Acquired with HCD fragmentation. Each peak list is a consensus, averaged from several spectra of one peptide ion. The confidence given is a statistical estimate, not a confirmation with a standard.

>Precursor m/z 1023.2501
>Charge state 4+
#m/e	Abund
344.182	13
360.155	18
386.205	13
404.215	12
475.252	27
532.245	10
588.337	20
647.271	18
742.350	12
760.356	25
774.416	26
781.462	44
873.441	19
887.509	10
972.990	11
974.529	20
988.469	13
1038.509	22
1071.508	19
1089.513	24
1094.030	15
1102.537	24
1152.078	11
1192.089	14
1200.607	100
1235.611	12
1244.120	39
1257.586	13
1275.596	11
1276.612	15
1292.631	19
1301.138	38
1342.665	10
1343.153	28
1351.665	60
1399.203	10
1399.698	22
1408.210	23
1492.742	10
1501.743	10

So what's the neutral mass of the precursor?
Evaluating 4 × (m/z − 1.00728) gives 4088.971 Da.

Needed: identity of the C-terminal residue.
Lysine, written K.

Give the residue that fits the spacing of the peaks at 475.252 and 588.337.
It works out to 113.085, which fits leucine or isoleucine (L/I) (residue mass 113.084).

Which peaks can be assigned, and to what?
b3 at 360.155, y3-H2O at 386.205, y3 at 404.215, y4 at 475.252, b5 at 532.245, y5 at 588.337, b6 at 647.271, b7-H2O at 742.350, b7 at 760.356, y6 at 774.416, b8 at 873.441, y7 at 887.509, y16 2+ at 972.990, y8 at 974.529, b9 at 988.469, y17 2+ at 1038.509, b10-H2O at 1071.508, b10 at 1089.513, y18-NH3 2+ at 1094.030, y18 2+ at 1102.537, y19 2+ at 1152.078, y20-NH3 2+ at 1192.089, y20 2+ at 1200.607, y21-NH3 2+ at 1235.611, y21 2+ at 1244.120, b11-H2O at 1257.586, b11 at 1275.596, b11 13C at 1276.612, y22-NH3 2+ at 1292.631, y22 2+ at 1301.138, y23-H2O 2+ at 1342.665, y23-NH3 2+ at 1343.153, y23 2+ at 1351.665, y24-H2O 2+ at 1399.203, y24-NH3 2+ at 1399.698, y24 2+ at 1408.210, y25-NH3 2+ at 1492.742

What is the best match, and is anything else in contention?
MLDTADLLDTWLTNSPVQMEDEQREALSLWLAEQK [confident, 99%]